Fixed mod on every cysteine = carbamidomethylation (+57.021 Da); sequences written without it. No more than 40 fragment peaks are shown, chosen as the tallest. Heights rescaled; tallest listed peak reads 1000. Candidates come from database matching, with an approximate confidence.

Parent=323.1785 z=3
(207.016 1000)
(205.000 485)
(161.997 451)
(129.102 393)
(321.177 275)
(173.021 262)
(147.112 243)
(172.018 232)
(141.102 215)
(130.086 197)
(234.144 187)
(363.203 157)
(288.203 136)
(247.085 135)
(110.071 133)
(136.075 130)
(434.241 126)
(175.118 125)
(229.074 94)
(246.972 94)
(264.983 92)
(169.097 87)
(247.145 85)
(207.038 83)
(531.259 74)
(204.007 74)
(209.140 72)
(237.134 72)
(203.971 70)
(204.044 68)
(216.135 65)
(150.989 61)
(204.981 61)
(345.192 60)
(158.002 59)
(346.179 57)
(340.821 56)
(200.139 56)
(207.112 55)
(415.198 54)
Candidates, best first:
  KAYANVSSK: 99%
Elemental formula: C42H70N12O14 | Backbone bonds with an ion: 6 of 8 | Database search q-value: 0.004 | Protein: Titin (Ttn, A2ASS6) | Location: 25949-25957 | Observed mass: 966.514 Da | Residues the ladder does not order: K1-A2, N5-V6
Annotation: 129.102 y1-18 | 130.086 y1-17 | 136.075 Y immonium | 147.112 y1 | 200.139 b2 | 216.135 y2-18 | 234.144 y2 | 321.177 y3 | 345.192 b3-18 | 346.179 b3-17 | 363.203 b3 | 434.241 b4 | 531.259 b5-17

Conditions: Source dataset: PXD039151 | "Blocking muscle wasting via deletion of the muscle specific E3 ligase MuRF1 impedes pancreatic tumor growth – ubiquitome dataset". Taxonomy: Mus musculus. Sample details: material: tibialis anterior muscle (pooled); extract: diGly (K-ε-GG) ubiquitin remnant peptide enrichment. Proteins were cut into peptides with trypsin. Recorded with HCD fragmentation (instrument: Orbitrap Fusion Lumos).